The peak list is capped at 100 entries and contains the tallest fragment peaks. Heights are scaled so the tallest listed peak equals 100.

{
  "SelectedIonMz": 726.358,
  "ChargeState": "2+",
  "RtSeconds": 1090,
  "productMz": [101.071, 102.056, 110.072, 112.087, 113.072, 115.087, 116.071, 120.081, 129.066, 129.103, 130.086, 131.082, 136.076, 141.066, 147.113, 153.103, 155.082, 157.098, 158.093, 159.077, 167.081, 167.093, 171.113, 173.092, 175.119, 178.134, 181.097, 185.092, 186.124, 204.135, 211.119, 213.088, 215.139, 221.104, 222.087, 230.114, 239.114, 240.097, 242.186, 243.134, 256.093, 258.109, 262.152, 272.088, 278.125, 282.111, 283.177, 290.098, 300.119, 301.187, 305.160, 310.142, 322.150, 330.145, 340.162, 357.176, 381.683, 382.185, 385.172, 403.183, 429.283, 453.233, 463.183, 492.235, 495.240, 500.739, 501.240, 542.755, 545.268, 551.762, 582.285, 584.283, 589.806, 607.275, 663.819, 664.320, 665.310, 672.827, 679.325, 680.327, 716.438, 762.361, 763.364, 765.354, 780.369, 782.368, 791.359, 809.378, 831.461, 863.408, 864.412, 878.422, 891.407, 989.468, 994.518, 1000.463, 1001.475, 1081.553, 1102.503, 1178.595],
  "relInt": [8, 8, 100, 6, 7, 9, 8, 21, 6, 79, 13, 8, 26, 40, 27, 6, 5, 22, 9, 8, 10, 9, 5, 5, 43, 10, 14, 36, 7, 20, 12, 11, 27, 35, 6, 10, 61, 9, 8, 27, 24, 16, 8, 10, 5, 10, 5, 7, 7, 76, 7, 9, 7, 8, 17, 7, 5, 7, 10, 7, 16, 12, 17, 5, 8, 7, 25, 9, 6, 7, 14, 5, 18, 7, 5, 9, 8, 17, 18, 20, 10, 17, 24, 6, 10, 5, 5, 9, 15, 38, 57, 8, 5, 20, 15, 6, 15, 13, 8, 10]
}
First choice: GTDPSYDSSLKPGK
Confidence in the match: high
PTMs: none
Theoretical neutral mass: 1450.6940 Da
Explained intensity: 31%
Cleavages seen: 10 of 13
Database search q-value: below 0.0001
From protein: Roquin-1 (RC3H1, Q5TC82)
Neutral mass: 1450.701 Da
Stretches of unproven order: G1-T2, S8-L10
Fragment annotation: 129.103: y1-H2O, 130.086: y1-NH3, 131.082: a2, 136.076: Y immonium, 141.066: b2-H2O, 147.113: y1, 159.077: b2, 186.124: y2-H2O, 204.135: y2, 256.093: b3-H2O, 272.088: DSS-H2O internal, 282.111: DPS-H2O internal, 283.177: y3-H2O, 290.098: DSS internal, 300.119: DPS internal, 301.187: y3, 403.183: DSSL internal, 429.283: y4, 463.183: DPSY internal, 589.806: y11^2, 716.438: y7, 831.461: y8, 994.518: y9, 1081.553: y10, 1178.595: y11

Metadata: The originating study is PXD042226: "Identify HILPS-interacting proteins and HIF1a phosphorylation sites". The sample was sourced from Homo sapiens. Conditions of this sample: material: in vitro kinase reaction (recombinant GST-HIF1a); treatment: kinase: PLK1 T210D (active). Proteolytic enzyme: trypsin. The spectra come from Q Exactive, and fragmentation was by HCD.